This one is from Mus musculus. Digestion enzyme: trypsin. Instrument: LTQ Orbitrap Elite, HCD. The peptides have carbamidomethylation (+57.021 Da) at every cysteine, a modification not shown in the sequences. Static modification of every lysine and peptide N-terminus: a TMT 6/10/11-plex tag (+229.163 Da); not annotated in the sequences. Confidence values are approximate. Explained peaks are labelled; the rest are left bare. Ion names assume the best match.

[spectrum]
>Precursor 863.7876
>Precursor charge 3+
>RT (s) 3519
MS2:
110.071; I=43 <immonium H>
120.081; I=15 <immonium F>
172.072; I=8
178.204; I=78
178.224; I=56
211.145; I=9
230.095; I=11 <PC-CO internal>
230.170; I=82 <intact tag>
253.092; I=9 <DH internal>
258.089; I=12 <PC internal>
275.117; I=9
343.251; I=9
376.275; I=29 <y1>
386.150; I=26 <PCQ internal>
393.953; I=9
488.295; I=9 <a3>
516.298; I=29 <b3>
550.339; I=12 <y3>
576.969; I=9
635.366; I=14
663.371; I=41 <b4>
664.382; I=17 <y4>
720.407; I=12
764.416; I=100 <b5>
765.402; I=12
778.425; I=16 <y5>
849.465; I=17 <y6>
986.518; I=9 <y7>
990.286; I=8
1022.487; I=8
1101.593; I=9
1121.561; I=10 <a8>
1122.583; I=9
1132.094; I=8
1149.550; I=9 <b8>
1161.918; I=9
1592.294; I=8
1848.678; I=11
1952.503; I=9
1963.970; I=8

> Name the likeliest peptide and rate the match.
1. GTQFTPCQLLLDHANNSSK: 99%

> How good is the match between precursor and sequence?
Expected m/z 863.7880; deviation -0.5 ppm.